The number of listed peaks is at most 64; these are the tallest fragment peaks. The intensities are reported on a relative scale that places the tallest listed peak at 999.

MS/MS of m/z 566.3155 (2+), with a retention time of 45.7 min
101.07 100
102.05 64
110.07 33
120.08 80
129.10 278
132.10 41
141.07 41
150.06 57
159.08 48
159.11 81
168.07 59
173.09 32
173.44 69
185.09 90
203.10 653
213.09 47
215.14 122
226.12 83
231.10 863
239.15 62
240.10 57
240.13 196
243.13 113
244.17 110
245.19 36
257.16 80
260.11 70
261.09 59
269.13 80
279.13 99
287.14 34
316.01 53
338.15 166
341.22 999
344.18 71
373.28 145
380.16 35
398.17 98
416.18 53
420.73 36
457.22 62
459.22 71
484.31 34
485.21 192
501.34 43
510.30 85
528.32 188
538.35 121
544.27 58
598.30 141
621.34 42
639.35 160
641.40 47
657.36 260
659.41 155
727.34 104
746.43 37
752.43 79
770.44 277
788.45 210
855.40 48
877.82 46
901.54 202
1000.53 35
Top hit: TEIEGTQKLL - very strong
Formula: C49H86N12O18
Calculated monoisotopic mass: 1130.6183 Da
Precursor error: -1.6 ppm
Bonds covered: 7 of 9
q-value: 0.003
Taxon: Homo sapiens
Observed mass: 1130.616 Da
Stretches of unproven order: T1-E2, G5-T6
Explained peaks:
imm(Q) 101.07
imm(E) 102.05
y1 132.10
a2 203.10
b2-H2O 213.09
b2 231.10
y2 245.19
internal GTQ-H2O 269.13
internal GTQ 287.14
b3 344.18
y3 373.28
internal EGTQ 416.18
y4-NH3 484.31
y4 501.34
y6-H2O 641.40
y6 659.41
y7-H2O 770.44
y7 788.45
y8 901.54
b9 1000.53
Looks chimeric with: AEHFLEQQM [z=2] - y1 150.06, b3 338.15, b4 485.21, b5 598.30, b6 727.34, b7 855.40

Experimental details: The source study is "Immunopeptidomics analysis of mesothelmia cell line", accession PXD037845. Organism(s): Homo sapiens. Which protease was used? None; the peptides were measured undigested. The instrument was Orbitrap Fusion.